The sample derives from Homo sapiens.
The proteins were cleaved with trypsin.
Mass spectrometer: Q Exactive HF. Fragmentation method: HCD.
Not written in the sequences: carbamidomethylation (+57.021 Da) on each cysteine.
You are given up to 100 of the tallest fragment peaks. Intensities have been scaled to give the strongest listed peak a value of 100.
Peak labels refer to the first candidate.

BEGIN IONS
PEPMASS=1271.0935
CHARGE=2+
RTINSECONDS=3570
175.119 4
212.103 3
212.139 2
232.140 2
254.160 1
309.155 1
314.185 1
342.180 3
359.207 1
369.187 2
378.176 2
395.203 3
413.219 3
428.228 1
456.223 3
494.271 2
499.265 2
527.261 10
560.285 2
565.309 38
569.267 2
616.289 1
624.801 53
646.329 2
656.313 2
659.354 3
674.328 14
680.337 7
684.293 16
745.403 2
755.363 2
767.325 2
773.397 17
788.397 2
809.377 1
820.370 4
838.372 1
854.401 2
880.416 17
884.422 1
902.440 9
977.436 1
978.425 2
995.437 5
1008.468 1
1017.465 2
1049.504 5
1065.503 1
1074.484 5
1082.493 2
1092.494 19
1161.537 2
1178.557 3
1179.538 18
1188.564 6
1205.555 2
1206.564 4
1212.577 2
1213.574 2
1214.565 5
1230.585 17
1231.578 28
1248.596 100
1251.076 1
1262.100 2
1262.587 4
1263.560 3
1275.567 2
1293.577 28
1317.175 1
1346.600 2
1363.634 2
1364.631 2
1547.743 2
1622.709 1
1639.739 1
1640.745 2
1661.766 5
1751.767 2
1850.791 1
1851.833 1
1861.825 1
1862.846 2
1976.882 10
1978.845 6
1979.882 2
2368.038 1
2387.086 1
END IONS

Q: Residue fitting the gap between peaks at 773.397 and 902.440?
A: Observed difference: 129.043. Matching residue: glutamate (E). Residue mass: 129.043.

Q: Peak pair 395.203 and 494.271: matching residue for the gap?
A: The step is 99.068; valine (V) has residue mass 99.068 and matches it.

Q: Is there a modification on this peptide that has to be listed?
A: None.

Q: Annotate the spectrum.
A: 175.119 is y1 | 212.103 is b3 | 232.140 is y2 | 254.160 is int PR | 309.155 is b4 | 342.180 is int PPF | 369.187 is int DPR | 378.176 is y3-NH3 | 395.203 is y3 | 413.219 is int PPFA | 428.228 is a5 | 456.223 is b5 | 494.271 is y4 | 499.265 is a6 | 527.261 is b6 | 560.285 is int PPFAF | 565.309 is y5 | 569.267 is int PRDAE | 616.289 is y11-NH3²⁺ | 624.801 is y11²⁺ | 646.329 is a7 | 656.313 is b7-H2O | 659.354 is int PPFAFV | 674.328 is b7 | 680.337 is y6 | 684.293 is int PRDAED | 745.403 is a8 | 773.397 is b8 | 809.377 is y7 | 820.370 is y14²⁺ | 880.416 is y8 | 884.422 is b9-H2O | 902.440 is b9 | 977.436 is y9-H2O | 995.437 is y9 | 1049.504 is b10 | 1178.557 is b11 | 1205.555 is y21-NH3²⁺ | 1230.585 is y11-H2O | 1231.578 is y11-NH3 | 1248.596 is y11 | 1275.567 is b12-H2O | 1293.577 is b12 | 1346.600 is y12-NH3 | 1363.634 is y12 | 1364.631 is y12 iso1 | 1622.709 is y14-NH3 | 1639.739 is y14 | 1640.745 is y14 iso1 | 1661.766 is b15 | 1861.825 is b17

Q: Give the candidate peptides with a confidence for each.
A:
  GGPPFAFVEFEDPRDAEDAVYGR (99%)

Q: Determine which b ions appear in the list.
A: b3, b4, b5, b6, b7, b8, b9, b10, b11, b12, b15 and b17.

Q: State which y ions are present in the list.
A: y1, y2, y3, y4, y5, y6, y7, y8, y9, y11, y12 and y14.

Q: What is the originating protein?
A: Serine/arginine-rich splicing factor 1 (SRSF1, Q07955), residues 52 to 74.